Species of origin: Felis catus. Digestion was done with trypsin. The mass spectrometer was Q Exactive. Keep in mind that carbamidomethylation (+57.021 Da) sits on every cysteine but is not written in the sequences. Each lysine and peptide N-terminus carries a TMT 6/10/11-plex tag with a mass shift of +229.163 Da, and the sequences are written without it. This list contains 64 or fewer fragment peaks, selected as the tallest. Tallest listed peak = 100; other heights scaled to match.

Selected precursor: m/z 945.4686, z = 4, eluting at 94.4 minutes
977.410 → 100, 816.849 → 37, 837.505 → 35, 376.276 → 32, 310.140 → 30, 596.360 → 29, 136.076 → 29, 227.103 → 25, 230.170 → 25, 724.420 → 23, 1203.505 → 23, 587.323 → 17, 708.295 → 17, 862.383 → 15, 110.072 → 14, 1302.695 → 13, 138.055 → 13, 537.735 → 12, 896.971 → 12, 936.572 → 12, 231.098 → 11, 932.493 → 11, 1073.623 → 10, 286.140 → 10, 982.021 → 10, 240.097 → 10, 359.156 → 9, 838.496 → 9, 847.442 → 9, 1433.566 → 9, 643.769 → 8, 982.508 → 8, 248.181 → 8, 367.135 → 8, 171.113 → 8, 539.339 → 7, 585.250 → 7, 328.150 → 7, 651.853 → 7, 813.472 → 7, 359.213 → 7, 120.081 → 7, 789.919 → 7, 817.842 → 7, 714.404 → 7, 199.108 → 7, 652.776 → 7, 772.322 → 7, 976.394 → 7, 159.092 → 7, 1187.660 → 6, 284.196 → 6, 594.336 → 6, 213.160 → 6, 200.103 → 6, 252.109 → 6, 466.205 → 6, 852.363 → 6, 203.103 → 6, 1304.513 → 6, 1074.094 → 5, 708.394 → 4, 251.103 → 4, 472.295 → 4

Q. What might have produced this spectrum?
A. ELDCDDPETEQAALVAVDYIN(deam)NHVLQGYK (confidence 0.90); or ELDCDDPETEQAALVAVDYINN(deam)HVLQGYK (confidence 0.10)
The peaks do not settle the modification site.

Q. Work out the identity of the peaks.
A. 110.072 H immonium, 136.076 Y immonium, 171.113 internal-VA, 199.108 internal-PE-CO, 200.103 internal-QA, 203.103 internal-ET-CO, 213.160 internal-LV, 227.103 internal-PE, 230.170 whole tag, 231.098 internal-ET, 252.109 internal-NH, 284.196 internal-ALV, 286.140 internal-AVD, 310.140 internal-PET-H2O, 328.150 internal-PET, 359.156 internal-TEQ, 359.213 b1, 367.135 internal-N(deam)NH, 376.276 y1, 466.205 internal-N(deam)NHV, 472.295 b2, 539.339 y2, 585.250 internal-PETEQ, 587.323 b3, 594.336 y8 2+, 596.360 y3, 651.853 y9 2+, 708.394 y10 2+, 724.420 y4, 789.919 y11 2+, 837.505 y5, 847.442 y12 2+, 862.383 b5, 896.971 y13 2+, 932.493 y14 2+, 936.572 y6, 977.410 b6, 982.021 y15 2+, 1073.623 y7, 1074.094 y17 2+, 1187.660 y8, 1203.505 b8, 1302.695 y9

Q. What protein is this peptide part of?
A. Alpha-2-HS-glycoprotein (AHSG, A0ABI7YYG7), residues 29 to 57.

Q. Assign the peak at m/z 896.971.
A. m/z 896.971 = y13 2+; the last 13 residues (VDYINNHVLQGYK), charge 2+.

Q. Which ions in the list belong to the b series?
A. b1, b2, b3, b5, b6 and b8.